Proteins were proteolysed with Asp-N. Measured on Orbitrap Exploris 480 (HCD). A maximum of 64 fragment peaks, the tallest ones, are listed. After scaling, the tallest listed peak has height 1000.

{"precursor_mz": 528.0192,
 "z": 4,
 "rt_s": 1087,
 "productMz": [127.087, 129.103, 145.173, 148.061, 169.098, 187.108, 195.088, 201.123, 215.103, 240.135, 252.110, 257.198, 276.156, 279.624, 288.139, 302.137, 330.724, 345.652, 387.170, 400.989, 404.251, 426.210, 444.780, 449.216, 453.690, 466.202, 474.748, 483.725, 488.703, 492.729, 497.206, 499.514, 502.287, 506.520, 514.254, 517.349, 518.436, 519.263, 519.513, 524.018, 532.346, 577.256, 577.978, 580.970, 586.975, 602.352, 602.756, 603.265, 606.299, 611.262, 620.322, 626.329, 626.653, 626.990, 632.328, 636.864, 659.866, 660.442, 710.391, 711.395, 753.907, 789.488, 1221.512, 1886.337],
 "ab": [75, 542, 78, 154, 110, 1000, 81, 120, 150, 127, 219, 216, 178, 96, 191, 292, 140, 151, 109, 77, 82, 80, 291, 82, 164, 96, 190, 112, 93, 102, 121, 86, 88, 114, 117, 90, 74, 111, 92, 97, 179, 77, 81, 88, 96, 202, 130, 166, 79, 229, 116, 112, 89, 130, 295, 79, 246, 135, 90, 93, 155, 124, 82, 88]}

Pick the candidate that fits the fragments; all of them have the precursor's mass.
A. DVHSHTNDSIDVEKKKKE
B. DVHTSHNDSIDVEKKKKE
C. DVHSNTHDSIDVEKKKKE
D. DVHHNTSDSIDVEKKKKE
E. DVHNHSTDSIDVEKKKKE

E
The number of matched b and y ions is 17 for A, 17 for B, 17 for C, 20 for D and 22 for E.

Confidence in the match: 99%
Ions assigned: 148.061: y(1) +E | 276.156: y(2) +K | 404.251: y(3) +K | 532.346: y(4) +K | 660.442: y(5) +K | 330.724: y(5)++ | 789.488: y(6) +E | 444.780: y(7)++ +V | 602.352: y(10)++ +SID | 659.866: y(11)++ +D | 710.391: y(12)++ +T | 753.907: y(13)++ +S | 632.328: y(16)+++ +HNH | 215.103: b(2) +DV | 466.202: b(4) +HN | 603.265: b(5) +H | 302.137: b(5)++ | 345.652: b(6)++ +S | 453.690: b(8)++ +TD | 497.206: b(9)++ +S | 1221.512: b(11) +ID | 611.262: b(11)++ | 387.170: b(7)-H2O++ | 187.108: a(2) | 201.123: internal-SI | 252.110: internal-HN | 257.198: internal-KK